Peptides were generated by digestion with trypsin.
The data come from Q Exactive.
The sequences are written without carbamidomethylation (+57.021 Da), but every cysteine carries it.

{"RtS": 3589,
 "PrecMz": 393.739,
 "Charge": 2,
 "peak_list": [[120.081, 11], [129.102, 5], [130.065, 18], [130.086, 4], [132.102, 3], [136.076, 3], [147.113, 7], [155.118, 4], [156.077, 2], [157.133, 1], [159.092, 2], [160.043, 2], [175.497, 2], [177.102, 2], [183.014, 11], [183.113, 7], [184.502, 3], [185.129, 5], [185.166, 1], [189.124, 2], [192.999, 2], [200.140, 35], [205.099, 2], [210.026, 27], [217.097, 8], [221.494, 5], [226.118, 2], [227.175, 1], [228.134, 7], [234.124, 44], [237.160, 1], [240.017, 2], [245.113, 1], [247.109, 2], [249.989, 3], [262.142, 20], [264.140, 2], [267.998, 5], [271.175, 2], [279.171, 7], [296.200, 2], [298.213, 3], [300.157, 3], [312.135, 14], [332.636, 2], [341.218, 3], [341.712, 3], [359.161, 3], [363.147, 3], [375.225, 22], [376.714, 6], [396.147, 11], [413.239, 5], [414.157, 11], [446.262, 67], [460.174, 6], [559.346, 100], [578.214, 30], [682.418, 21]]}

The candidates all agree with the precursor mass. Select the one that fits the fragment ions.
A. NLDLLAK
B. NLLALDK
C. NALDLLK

Choose B, NLLALDK.

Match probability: 95%
Annotated peaks:
- y_1-H2O+, 129.102
- y_1-NH3+, 130.086
- y_1+, 147.113
- int LA-CO, 157.133
- int LA, 185.129
- a_2+, 200.140
- int LL, 227.175
- b_2+, 228.134
- y_2-NH3+, 245.113
- y_2+, 262.142
- int LLA, 298.213
- int ALD, 300.157
- b_3+, 341.218
- y_3+, 375.225
- int LALD, 413.239
- y_4+, 446.262
- y_5+, 559.346